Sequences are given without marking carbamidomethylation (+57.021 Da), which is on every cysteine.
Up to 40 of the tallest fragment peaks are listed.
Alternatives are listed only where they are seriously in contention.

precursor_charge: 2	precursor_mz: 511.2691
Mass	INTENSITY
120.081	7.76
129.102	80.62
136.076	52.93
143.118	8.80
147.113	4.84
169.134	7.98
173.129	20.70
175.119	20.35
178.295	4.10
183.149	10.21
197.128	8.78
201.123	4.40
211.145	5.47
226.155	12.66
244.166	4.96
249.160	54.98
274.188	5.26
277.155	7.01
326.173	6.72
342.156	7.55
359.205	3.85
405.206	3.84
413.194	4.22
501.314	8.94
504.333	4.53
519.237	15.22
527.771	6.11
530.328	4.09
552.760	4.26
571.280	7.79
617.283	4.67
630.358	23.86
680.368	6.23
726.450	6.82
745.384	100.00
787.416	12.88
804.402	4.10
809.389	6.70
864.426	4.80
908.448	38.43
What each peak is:
* 136.076 = immonium Y
* 175.119 = y1
* 249.160 = a2
* 274.188 = y2
* 277.155 = b2
* 501.314 = y4
* 630.358 = y5
* 745.384 = y6
* 908.448 = y7
Suggested sequence: LYDENIVR
Estimated confidence: secure
Other contenders: none
PTMs: none | Elemental formula: C45H72N12O15 | Precursor mass error: -0.4 ppm | Bond coverage: 6 of 7 | Protein: Cilia- and flagella-associated protein 300 (Cfap300, Q8CC70) | Position in protein: 114-121 | Measured neutral mass: 1020.524 Da | Order not shown by the fragments: N5-I6

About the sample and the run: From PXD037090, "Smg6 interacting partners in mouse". The sample originates from Mus musculus. Sample conditions: material: chromatoid body from testis; genotype: control (Smg6 floxed, Ngn3-Cre negative); extract: DDX4 immunoprecipitation (chromatoid body isolation). Enzyme used for proteolysis: trypsin. Run on LTQ Orbitrap Elite, fragmented with HCD.